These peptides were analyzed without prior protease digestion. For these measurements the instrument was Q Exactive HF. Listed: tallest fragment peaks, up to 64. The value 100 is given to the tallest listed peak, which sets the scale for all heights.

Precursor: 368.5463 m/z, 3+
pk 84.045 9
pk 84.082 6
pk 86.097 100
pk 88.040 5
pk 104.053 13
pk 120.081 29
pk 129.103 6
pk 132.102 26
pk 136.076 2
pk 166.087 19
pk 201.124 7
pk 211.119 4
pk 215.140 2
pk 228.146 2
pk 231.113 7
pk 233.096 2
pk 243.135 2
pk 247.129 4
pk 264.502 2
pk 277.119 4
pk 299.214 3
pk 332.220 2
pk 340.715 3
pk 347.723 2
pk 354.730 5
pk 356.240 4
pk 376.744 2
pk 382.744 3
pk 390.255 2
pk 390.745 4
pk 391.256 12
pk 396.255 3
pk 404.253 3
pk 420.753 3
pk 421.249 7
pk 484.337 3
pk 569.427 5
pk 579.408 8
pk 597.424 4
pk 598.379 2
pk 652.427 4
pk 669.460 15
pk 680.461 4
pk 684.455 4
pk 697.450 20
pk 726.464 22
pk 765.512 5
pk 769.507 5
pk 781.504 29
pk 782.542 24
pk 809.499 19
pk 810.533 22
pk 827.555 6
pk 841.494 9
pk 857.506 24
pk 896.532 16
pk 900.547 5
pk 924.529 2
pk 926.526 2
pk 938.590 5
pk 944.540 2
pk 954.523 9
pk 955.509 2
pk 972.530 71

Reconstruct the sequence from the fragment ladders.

Given a precursor m/z of 368.5463 and a charge of 3+, the neutral mass equals 1102.617 Da.

Take a proton (1.007) as the start and read the b series from the N-terminus:
b2 228.146: +227.139 = a gap that may be A + R, or L/I + N, or Q + V (this step gives no order)
b3 356.240: +128.094 = K
b4 484.337: +128.097 = K
b5 597.424: +113.087 = L/I
b6 726.464: +129.040 = E
b7 857.506: +131.042 = M
b8 972.530: +115.024 = D
(MH+ - H2O) less the final b ion: 113.08 = L/I

Reading, N- to C-terminus: [227.139]KKLEMDL (unresolved stretches are given as masses). Read L as L or I.

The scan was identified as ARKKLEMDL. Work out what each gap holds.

227.139 = AR (calculated 227.138)
Whole peptide: calculated 1102.617 Da, measured 1102.617.

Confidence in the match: 99%
Fragment matches: 84.045 = imm. E-H2O; 84.082 = imm. K-NH3; 86.097 = imm. L/I; 88.040 = imm. D; 104.053 = imm. M; 132.102 = y(1); 211.119 = b(2)-NH3; 215.140 = int LE-CO; 228.146 = b(2); 243.135 = int LE; 247.129 = y(2); 299.214 = b(5)^2+; 354.730 = b(6)-H2O^2+; 356.240 = b(3); 484.337 = b(4); 569.427 = a(5); 579.408 = b(5)-H2O; 597.424 = b(5); 726.464 = b(6); 857.506 = b(7); 944.540 = a(8); 954.523 = b(8)-H2O; 955.509 = b(8)-NH3; 972.530 = b(8)